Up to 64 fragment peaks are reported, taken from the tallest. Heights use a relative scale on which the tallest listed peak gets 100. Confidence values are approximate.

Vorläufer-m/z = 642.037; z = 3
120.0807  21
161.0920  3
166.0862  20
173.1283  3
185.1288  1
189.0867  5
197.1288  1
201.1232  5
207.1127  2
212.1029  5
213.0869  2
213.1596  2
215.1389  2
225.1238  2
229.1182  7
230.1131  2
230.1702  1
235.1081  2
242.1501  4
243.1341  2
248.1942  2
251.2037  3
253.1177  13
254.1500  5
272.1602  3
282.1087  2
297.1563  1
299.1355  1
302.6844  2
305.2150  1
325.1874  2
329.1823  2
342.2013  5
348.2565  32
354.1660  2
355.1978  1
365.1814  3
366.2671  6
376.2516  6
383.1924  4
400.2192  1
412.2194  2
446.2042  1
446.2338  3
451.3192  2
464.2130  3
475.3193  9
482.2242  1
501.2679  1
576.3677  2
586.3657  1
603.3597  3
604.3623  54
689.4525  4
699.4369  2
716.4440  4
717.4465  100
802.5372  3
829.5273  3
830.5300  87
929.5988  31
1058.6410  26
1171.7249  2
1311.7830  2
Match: (tmtpro)-AVELLVELASLQTSF
Estimated confidence: 0.99
Elemental formula: C82[13C]7H147N17[15N]2O27 | Monoisotopic mass: 1923.0889 Da | Cleavages seen: 12 of 14 | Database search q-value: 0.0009 | Taxon: Rattus norvegicus | Neutral mass: 1923.089 Da | Order not shown by the fragments: A9-L11
Assigned peaks: 166.0862 y1, 253.1177 y2, 354.1660 y3, 482.2242 y4, 376.2516 b1, 475.3193 b2, 604.3623 b3, 717.4465 b4, 830.5300 b5, 929.5988 b6, 1058.6410 b7, 1171.7249 b8, 235.1081 y2-H2O, 464.2130 y4-H2O, 699.4369 b4-H2O, 1311.7830 b10-H2O, 348.2565 a1, 576.3677 a3, 689.4525 a4, 802.5372 a5, 161.0920 TS-CO internal, 173.1283 SL-CO internal, 185.1288 LA internal, 189.0867 TS internal, 201.1232 SL internal, 212.1029 QT-H2O internal, 213.1596 LV internal, 215.1389 EL-CO internal, 225.1238 EL-H2O internal, 229.1182 VE internal, 230.1131 QT internal, 242.1501 LQ internal, 243.1341 EL internal, 254.1500 LAS-H2O internal, 272.1602 LAS internal, 329.1823 SLQ internal, 342.2013 VEL internal, 400.2192 ASLQ internal, 120.0807 immonium F, 305.2150 intact tag

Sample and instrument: The sample was taken from Rattus norvegicus. Conditions of this sample: material: hippocampus; time: young adult (8 weeks old at start); tmt mix: ethanol gavage and water gavage rats; fraction: 15. Proteins were proteolysed with trypsin. The peptides were measured on Q Exactive HF.